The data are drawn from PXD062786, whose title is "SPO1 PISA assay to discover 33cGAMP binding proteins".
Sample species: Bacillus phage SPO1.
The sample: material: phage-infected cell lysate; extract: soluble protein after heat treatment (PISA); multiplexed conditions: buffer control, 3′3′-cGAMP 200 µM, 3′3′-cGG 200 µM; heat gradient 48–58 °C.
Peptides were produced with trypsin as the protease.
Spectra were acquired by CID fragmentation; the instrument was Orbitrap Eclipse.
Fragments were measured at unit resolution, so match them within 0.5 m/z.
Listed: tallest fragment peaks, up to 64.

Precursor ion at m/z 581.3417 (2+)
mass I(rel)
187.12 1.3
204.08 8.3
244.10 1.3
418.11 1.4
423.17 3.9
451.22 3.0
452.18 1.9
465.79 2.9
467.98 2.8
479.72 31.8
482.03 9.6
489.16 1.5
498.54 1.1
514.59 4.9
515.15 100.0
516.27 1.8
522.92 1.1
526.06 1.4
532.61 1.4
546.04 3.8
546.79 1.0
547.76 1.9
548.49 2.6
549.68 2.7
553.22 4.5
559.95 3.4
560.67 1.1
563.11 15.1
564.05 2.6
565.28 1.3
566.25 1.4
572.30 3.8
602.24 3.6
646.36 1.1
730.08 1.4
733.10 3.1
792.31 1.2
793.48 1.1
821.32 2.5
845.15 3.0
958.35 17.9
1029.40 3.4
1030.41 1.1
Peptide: (tmtpro)-ALIQDIAN
Chance of being right: 0.85
Chemical formula: C45[13C]7H89N11[15N]2O16
Calculated monoisotopic mass: 1160.6726 Da
Error: -3.2 ppm
Share of listed intensity explained: 17%
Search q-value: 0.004
Precursor neutral mass: 1160.669 Da
Order not shown by the fragments: A1-I3, Q4-D5
Ion assignments: 204.08 [y2], 559.95 [y5], 572.30 [p-H2O 2+], 602.24 [b3], 845.15 [b5], 958.35 [b6], 1029.40 [b7], 1030.41 [b7 isotope]